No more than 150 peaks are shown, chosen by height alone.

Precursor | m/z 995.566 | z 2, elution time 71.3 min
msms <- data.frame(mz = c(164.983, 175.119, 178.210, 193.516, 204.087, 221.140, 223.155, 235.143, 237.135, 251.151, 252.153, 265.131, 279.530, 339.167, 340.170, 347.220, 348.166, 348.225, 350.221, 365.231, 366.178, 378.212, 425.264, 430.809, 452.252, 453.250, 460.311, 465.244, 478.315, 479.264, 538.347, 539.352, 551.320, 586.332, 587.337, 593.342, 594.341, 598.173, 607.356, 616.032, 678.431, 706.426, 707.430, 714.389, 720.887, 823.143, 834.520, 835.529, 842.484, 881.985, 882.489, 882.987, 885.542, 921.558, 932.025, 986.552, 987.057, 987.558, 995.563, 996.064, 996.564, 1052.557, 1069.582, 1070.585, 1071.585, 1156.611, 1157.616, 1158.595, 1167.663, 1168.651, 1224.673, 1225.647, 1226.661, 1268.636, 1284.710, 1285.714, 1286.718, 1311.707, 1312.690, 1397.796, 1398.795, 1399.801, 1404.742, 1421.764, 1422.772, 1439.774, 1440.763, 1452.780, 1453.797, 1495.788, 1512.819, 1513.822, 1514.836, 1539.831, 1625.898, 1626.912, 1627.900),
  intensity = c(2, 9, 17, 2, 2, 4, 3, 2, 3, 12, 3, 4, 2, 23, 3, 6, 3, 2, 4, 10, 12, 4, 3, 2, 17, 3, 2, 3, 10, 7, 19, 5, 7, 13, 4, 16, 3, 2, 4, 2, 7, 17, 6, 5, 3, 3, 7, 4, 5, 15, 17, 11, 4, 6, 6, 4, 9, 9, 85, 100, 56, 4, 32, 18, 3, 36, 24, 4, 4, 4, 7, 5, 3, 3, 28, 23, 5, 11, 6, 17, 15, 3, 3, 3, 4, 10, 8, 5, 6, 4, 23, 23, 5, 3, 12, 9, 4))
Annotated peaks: 175.119 y1, 425.264 y3, 538.347 y4, 1069.582 y9, 1156.611 y10, 1284.710 y11, 1397.796 y12, 1512.819 y13, 1625.898 y14, 881.985 y15²⁺, 365.231 b3, 478.315 b4, 593.342 b5, 706.426 b6, 834.520 b7, 921.558 b8, 1452.780 b13, 1052.557 y9-NH3, 1495.788 y13-NH3, 347.220 b3-H2O, 678.431 a6, 986.552 prec-H2O²⁺, 987.057 prec-NH3²⁺, 995.563 prec²⁺, 223.155 int. HL-CO, 237.135 int. VH, 251.151 int. HL, 350.221 int. VHL, 366.178 int. HLD, 465.244 int. VHLD, 479.264 int. HLDI, 252.153 int. HL iso1, 348.225 b3-H2O iso1, 539.352 y4 iso1, 594.341 b5 iso1, 707.430 b6 iso1, 835.529 b7 iso1, 882.489 y15²⁺ iso1, 882.987 y15²⁺ iso2, 987.558 prec-NH3²⁺ iso1, 996.064 prec²⁺ iso1, 996.564 prec²⁺ iso2, 1070.585 y9 iso1, 1071.585 y9 iso2, 1157.616 y10 iso1, 1285.714 y11 iso1, 1286.718 y11 iso2, 1398.795 y12 iso1, 1399.801 y12 iso2, 1513.822 y13 iso1, 1514.836 y13 iso2, 1626.912 y14 iso1
Ranking:
1) KVHLDIKSPAFTDLHLR - almost certain, 99%
Elemental formula: C91H148N26O24; Calculated monoisotopic mass: 1989.1160 Da; Intensity explained: 76%; Precursor neutral mass: 1989.117 Da; Order taken from the database: K1-V2, P9-D13, H15-L16

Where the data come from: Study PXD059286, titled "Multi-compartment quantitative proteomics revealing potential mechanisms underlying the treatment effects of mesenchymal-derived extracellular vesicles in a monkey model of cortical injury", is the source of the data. Species sampled: Macaca mulatta. Sample details: material: depleted plasma; health: cortical injury of primary motor cortex; time: 14 days after injury (before second infusion). Proteolysis was carried out with trypsin. Acquisition: HCD on Orbitrap Fusion Lumos.